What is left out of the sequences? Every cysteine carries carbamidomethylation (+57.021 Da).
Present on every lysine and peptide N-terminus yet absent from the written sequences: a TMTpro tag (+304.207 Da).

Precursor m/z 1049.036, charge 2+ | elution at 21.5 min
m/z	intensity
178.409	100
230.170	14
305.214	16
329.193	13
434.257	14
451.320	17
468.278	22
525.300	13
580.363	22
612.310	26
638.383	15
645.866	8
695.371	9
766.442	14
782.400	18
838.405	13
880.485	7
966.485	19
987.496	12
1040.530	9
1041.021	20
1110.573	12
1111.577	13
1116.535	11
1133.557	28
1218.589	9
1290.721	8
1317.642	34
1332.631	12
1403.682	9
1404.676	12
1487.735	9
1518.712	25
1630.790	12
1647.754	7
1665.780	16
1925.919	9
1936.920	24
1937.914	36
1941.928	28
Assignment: YGLQNTEYEDEK
ID confidence: confident, 99%
Modified residues: only the fixed ones; Share of listed intensity explained: 25%; Cleavages seen: 9 of 11; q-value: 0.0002; Precursor neutral mass: 2096.057 Da; Order not shown by the fragments: Y8-D10
Ions assigned:
y1	451.320
y2	580.363
y5	987.496
y6	1116.535
b1	468.278
b2	525.300
b3	638.383
b4	766.442
b5	880.485
b7	1110.573
prec-17^2	1040.530
cleaved tag	305.214
b7 M+1	1111.577

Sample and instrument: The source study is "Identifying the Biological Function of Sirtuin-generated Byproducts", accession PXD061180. The specimen is from Homo sapiens. The sample: strain: HCT116; material: cell lysate; extract: soluble fraction after 48-58 °C heat gradient; multiplexed treatments: water control, O-acetyl-ADP-ribose, ADP-ribose, nicotinamide, NAD, AMP (1 mM each). The digestion used trypsin. The spectra come from Orbitrap Fusion Lumos, and fragmentation was by HCD.